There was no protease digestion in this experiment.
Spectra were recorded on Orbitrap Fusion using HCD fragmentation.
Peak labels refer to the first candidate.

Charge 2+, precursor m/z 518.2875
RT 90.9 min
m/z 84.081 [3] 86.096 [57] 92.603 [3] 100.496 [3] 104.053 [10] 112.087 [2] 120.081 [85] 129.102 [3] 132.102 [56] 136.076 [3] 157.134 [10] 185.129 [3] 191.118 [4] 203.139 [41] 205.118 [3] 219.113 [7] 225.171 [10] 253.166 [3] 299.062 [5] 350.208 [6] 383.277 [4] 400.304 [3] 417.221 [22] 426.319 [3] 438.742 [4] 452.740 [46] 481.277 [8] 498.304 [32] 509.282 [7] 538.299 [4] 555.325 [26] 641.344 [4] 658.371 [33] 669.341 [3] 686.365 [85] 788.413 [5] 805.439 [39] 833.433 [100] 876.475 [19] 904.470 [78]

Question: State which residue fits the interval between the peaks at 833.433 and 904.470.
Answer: The residue mass of alanine (A) is 71.037, which matches the gap of 71.037.

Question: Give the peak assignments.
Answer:
132.102 → y1+ +I
203.139 → y2+ +A
350.208 → y3+ +F
383.277 → b3+ +RIL
498.304 → b4+ +D
555.325 → b5+ +G
686.365 → b6+ +M
833.433 → b7+ +F
417.221 → b7++
904.470 → b8+ +A
452.740 → b8++
185.129 → y2-H2O+
253.166 → b2-NH3+
481.277 → b4-NH3+
538.299 → b5-NH3+
669.341 → b6-NH3+
658.371 → a6+
805.439 → a7+
876.475 → a8+
509.282 → precursor-H2O++
191.118 → int FA-CO
219.113 → int FA
86.096 → L/I immonium
104.053 → M immonium
112.087 → R-NH3 immonium
120.081 → F immonium

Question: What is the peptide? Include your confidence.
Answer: RILDGMFAI
Reliability: 99%

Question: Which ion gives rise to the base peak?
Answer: m/z 833.433 is identified as b7+, representing the first 7 residues (RILDGMF), charge 1+.

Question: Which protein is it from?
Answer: Histidine--tRNA ligase, cytoplasmic (HARS1, P12081), residues 215 to 223.

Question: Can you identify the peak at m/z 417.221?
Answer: m/z 417.221 is labelled b7++, which refers to the first 7 residues (RILDGMF), charge 2+.

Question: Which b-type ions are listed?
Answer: b3, b4, b5, b6, b7 and b8.